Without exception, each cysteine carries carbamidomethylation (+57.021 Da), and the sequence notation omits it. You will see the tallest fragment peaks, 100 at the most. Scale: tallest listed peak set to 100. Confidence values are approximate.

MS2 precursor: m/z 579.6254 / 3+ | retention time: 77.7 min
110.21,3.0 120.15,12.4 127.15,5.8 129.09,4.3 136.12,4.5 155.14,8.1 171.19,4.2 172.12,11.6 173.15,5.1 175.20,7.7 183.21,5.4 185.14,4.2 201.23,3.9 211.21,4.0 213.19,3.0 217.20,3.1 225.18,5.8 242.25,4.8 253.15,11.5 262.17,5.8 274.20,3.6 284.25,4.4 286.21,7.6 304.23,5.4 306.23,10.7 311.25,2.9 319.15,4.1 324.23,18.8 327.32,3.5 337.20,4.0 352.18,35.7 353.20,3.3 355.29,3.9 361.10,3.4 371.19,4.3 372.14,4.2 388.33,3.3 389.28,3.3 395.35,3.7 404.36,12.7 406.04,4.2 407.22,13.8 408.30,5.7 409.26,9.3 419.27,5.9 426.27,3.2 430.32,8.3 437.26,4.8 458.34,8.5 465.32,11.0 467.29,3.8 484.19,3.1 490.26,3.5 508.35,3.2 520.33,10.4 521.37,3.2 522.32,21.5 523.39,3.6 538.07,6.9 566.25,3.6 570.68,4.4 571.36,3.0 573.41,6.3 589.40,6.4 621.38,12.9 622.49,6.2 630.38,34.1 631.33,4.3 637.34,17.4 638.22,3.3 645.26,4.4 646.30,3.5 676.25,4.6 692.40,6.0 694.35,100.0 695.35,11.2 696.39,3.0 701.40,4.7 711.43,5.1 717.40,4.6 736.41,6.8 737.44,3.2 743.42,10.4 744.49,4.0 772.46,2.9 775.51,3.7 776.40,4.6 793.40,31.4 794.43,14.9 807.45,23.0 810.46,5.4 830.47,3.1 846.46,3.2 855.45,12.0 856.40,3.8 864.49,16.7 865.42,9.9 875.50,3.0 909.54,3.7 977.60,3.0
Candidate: GNFSLSGPLAGDTLTMR
Confidence: confident
Modifications: none | Molecular formula: C74H121N21O25S | Mass error: -1.1 ppm | Matched intensity: 27% | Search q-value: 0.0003 | Neutral mass: 1735.854 Da | Order not shown by the fragments: G1-N2, S4-P8
Annotation: y7 793.40, y8 864.49, y7 iso1 794.43, y3 407.22, y5 621.38, F immonium 120.15, b9-H2O 855.45, b2 172.12, y2 306.23, b8-NH3 743.42, y4 520.33, y8 iso1 865.42, b2-NH3 155.14, y1 175.20, y6 736.41, y5 iso1 622.49, b3 319.15, b8-NH3 iso1 744.49, b9-H2O iso1 856.40, y6 iso1 737.44, y4 iso1 521.37, y9 977.60

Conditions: Recorded for this sample: organism: Salmonella enterica serovar Typhimurium; material: cells; medium: M9CA medium with glucose. Protein cleavage by trypsin. Instrument: Orbitrap Fusion Lumos. Fragment m/z values are accurate only to about 0.5.